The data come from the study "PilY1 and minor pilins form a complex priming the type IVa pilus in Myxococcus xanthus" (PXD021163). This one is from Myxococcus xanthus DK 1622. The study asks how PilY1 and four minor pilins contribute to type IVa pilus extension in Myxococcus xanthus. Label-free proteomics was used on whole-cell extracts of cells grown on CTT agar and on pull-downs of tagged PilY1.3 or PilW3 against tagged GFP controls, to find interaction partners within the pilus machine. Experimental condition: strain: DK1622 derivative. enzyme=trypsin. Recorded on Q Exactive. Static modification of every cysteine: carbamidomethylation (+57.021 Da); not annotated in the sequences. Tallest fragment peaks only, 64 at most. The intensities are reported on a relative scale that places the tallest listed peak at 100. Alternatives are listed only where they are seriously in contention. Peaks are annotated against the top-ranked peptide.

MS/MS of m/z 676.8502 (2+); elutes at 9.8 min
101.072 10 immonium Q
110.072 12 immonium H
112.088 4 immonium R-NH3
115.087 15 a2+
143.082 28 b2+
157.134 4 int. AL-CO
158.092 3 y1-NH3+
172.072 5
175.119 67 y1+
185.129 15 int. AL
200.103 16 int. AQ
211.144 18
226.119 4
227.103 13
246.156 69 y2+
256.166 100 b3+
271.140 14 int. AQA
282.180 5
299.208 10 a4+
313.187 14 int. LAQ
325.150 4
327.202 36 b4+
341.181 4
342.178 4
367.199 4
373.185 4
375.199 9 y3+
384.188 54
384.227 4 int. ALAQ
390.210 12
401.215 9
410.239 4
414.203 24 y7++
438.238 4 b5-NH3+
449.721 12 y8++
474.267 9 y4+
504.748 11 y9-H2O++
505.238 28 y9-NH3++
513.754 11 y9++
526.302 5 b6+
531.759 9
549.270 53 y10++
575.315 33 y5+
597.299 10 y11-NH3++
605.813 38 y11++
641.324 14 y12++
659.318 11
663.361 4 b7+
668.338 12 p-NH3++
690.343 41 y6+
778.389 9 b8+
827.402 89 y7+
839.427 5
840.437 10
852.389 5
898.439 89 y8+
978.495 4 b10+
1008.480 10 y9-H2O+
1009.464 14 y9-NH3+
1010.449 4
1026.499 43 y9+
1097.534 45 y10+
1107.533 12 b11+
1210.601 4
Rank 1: AALAQAHDTVEAR (confidence 99%)
Modified residues: none
Formula: C56H93N19O20
Theoretical neutral mass: 1351.6844 Da
Bond coverage: 12 of 12
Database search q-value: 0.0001
Source protein: DUF4340 domain-containing protein (MXAN_0446, Q1DF57)
Precursor neutral mass: 1351.686 Da